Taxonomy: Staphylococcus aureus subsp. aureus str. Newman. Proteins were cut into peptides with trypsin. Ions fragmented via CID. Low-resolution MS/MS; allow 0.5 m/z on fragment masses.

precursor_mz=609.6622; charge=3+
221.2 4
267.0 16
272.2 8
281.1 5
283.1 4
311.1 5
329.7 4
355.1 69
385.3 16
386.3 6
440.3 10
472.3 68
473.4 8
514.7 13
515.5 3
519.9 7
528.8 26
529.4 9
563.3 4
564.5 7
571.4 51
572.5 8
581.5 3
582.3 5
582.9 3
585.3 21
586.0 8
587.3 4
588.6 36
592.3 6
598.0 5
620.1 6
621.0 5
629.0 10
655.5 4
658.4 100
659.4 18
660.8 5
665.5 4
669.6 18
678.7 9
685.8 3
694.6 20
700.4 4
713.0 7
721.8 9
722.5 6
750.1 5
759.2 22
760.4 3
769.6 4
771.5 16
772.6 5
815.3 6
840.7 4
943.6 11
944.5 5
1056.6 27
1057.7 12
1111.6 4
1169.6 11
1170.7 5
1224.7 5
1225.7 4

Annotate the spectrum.
272.2 y2 +PR, 385.3 y3 +L, 472.3 y4 +S, 571.4 y5 +V, 658.4 y6 +S, 329.7 y6^2+, 771.5 y7 +I, 564.5 y10^2+ +DKL, 694.6 y12^2+ +FL, 759.2 y13^2+ +E, 840.7 y14^2+ +Y, 311.1 b2 +M[+15.9949]Y, 440.3 b3 +E, 587.3 b4 +F, 700.4 b5 +L, 815.3 b6 +D, 943.6 b7 +K, 1056.6 b8 +L, 528.8 b8^2+, 1169.6 b9 +I, 585.3 b9^2+, 629.0 b10^2+ +S, 678.7 b11^2+ +V, 721.8 b12^2+ +S, 669.6 b11-H2O^2+, 283.1 a2, 473.4 y4 isotope, 572.5 y5 isotope, 659.4 y6 isotope, 772.6 y7 isotope, 944.5 b7 isotope, 1057.7 b8 isotope, 1170.7 b9 isotope

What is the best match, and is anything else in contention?
M[+15.9949]YEFLDKLISVSLPR
Estimated probability: 0.99

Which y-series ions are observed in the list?
y2, y3, y4, y5, y6, y7, y10, y12, y13 and y14.

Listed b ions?
b2, b3, b4, b5, b6, b7, b8, b9, b10, b11 and b12.

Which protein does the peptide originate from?
Large ribosomal subunit protein uL5 (rplE, A6QJ80), residues 96 to 110.

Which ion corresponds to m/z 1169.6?
At m/z 1169.6: b9, corresponding to the first 9 residues (MYEFLDKLI), charge 1+.